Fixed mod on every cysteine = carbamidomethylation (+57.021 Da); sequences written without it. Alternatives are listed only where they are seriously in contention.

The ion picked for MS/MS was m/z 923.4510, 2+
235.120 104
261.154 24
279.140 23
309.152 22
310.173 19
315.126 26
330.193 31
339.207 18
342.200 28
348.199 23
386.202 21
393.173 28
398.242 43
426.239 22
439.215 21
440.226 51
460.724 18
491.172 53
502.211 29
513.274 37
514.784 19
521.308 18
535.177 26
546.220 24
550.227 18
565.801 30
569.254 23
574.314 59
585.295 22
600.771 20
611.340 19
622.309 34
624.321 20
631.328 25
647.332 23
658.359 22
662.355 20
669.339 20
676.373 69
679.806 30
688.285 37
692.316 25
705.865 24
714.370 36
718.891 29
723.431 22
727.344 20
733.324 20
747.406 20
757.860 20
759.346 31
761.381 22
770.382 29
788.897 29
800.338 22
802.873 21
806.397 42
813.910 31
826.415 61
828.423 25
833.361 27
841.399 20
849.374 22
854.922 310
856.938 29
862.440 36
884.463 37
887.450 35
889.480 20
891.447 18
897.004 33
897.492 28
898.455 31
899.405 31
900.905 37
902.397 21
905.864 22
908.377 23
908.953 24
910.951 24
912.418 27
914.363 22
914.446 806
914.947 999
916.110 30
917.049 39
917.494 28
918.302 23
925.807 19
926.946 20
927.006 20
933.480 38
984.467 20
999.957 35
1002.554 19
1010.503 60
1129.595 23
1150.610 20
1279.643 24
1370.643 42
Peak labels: prec-NH3++ = 914.947, prec-H2O++ = 914.446, y15++ = 854.922, b2 = 235.120, b6 = 676.373, b11++ = 574.314, y14++ = 806.397, y12 = 1370.643, b9 = 933.480, b8 = 862.440, b3-H2O = 330.193, b11-NH3++ = 565.801, b12-NH3++ = 631.328, b3 = 348.199, b11-H2O = 1129.595, b6-H2O = 658.359, y6 = 800.338, y3 = 439.215, b7 = 747.406, b15-H2O++ = 841.399, y8 = 984.467, b10-H2O++ = 514.784, y2 = 310.173
Possible sequences:
#1 HPLQSLADAITMEEYK, 99%
Precursor error: -5.6 ppm | Backbone bonds with an ion: 12 of 15 | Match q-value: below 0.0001 | Measured neutral mass: 1844.887 Da

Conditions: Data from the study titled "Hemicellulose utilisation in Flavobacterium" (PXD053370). The sample was taken from Flavobacterium sp. F52. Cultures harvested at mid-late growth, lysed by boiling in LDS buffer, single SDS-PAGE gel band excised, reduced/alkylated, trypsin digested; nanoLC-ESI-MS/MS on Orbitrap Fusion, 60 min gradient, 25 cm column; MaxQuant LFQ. Experimental condition: material: whole cells; medium: minimal A medium with glucose. Peptides were generated by digestion with trypsin. The mass spectrometer was Orbitrap Fusion.